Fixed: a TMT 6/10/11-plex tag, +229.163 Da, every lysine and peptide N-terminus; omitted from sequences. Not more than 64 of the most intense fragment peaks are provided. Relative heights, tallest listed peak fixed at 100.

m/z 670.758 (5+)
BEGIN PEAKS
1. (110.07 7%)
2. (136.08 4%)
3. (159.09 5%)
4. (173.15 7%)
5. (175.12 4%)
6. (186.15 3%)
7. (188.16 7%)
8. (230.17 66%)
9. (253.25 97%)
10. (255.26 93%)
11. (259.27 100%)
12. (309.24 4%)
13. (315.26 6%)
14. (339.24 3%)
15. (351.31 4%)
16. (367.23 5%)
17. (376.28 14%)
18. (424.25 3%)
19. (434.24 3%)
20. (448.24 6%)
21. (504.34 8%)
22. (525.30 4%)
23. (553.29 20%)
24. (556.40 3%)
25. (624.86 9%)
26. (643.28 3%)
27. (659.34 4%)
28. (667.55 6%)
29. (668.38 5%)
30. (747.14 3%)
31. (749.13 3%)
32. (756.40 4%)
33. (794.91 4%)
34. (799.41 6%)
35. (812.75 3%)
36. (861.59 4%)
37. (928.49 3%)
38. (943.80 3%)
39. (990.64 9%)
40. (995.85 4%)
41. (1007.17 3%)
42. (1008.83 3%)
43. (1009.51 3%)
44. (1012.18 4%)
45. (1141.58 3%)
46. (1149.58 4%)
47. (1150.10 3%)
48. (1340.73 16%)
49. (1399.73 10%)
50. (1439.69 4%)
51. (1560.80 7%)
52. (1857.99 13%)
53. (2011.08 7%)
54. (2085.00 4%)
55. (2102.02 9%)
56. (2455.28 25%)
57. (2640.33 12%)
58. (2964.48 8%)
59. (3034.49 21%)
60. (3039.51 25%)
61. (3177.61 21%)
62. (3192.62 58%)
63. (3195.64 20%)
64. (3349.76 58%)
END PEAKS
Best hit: HGEWRPSYEKEEDEEEKQK
Posterior probability: 99%
Molecular formula: C136[13C]16H233N33[15N]4O47
Intensity explained: 29%
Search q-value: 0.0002
Observed mass: 3348.754 Da
Peak labels:
BEGIN PEAKS
1. (110.07 7%) = immonium H
2. (136.08 4%) = immonium Y
3. (159.09 5%) = immonium W
4. (173.15 7%) = unknown
5. (175.12 4%) = unknown
6. (186.15 3%) = unknown
7. (188.16 7%) = unknown
8. (230.17 66%) = intact tag
9. (253.25 97%) = unknown
10. (255.26 93%) = unknown
11. (259.27 100%) = unknown
12. (309.24 4%) = unknown
13. (315.26 6%) = unknown
14. (339.24 3%) = a1
15. (351.31 4%) = unknown
16. (367.23 5%) = b1
17. (376.28 14%) = y1
18. (424.25 3%) = b2
19. (434.24 3%) = unknown
20. (448.24 6%) = b5^2
21. (504.34 8%) = y2
22. (525.30 4%) = a3
23. (553.29 20%) = b3
24. (556.40 3%) = unknown
25. (624.86 9%) = y6^2
26. (643.28 3%) = unknown
27. (659.34 4%) = unknown
28. (667.55 6%) = unknown
29. (668.38 5%) = unknown
30. (747.14 3%) = unknown
31. (749.13 3%) = unknown
32. (756.40 4%) = unknown
33. (794.91 4%) = unknown
34. (799.41 6%) = unknown
35. (812.75 3%) = unknown
36. (861.59 4%) = y3
37. (928.49 3%) = unknown
38. (943.80 3%) = unknown
39. (990.64 9%) = y4
40. (995.85 4%) = unknown
41. (1007.17 3%) = unknown
42. (1008.83 3%) = unknown
43. (1009.51 3%) = unknown
44. (1012.18 4%) = unknown
45. (1141.58 3%) = unknown
46. (1149.58 4%) = unknown
47. (1150.10 3%) = unknown
48. (1340.73 16%) = unknown
49. (1399.73 10%) = unknown
50. (1439.69 4%) = unknown
51. (1560.80 7%) = unknown
52. (1857.99 13%) = unknown
53. (2011.08 7%) = unknown
54. (2085.00 4%) = b13-NH3
55. (2102.02 9%) = b13
56. (2455.28 25%) = y14
57. (2640.33 12%) = unknown
58. (2964.48 8%) = unknown
59. (3034.49 21%) = unknown
60. (3039.51 25%) = unknown
61. (3177.61 21%) = unknown
62. (3192.62 58%) = unknown
63. (3195.64 20%) = unknown
64. (3349.76 58%) = p
END PEAKS

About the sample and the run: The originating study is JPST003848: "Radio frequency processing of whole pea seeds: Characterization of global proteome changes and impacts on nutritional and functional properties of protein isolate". The sample derives from Lathyrus oleraceus subsp. oleraceus. Protein cleavage by trypsin. Note that the instrument was Q Exactive.